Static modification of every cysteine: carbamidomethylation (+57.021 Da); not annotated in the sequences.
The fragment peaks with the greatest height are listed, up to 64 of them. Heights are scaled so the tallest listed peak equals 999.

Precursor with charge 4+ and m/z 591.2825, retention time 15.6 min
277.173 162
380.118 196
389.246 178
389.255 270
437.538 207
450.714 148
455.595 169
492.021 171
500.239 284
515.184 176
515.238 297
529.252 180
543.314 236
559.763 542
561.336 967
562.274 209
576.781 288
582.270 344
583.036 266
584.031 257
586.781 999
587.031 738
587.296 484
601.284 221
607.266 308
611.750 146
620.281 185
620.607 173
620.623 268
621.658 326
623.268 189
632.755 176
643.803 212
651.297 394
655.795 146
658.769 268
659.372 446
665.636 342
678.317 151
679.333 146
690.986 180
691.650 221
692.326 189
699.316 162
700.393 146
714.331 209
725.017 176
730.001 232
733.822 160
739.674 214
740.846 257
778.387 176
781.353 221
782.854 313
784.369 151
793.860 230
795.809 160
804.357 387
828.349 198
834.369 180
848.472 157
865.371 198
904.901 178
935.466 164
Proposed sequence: unknown
Neutral mass: 2361.101 Da

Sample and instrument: Protease: trypsin. MS instrument: timsTOF Pro.